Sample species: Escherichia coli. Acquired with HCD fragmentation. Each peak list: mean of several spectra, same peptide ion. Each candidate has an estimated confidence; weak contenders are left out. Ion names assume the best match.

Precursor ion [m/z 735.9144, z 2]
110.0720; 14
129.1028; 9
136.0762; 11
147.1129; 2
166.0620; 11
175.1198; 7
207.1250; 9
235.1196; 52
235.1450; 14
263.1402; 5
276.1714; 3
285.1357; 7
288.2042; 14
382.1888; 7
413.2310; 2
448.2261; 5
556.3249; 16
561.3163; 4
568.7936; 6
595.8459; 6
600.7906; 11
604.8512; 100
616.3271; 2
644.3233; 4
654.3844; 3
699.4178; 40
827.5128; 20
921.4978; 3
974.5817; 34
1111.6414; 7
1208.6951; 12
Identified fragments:
  175.1198 y1
  288.2042 y2
  699.4178 y6
  827.5128 y7
  974.5817 y8
  1111.6414 y9
  556.3249 y9++
  1208.6951 y10
  604.8512 y10++
  654.3844 y11++
  263.1402 b2
  644.3233 b5
  595.8459 y10-H2O++
  235.1450 a2
  616.3271 a5
  207.1250 PH-CO internal
  235.1196 PH internal
  276.1714 FK internal
  285.1357 HF internal
  382.1888 PHF internal
  413.2310 HFK internal
  110.0720 imm. H
  136.0762 imm. Y
Matches: {"YVPHFKPGKELR": "99%"}
Modified residues: none; Elemental formula: C70H107N19O16; Cleavages seen: 8 of 11; Source protein: Integration host factor subunit beta (ihfB, P0A6Y1); Species: Escherichia coli; Order taken from the database: P7-E10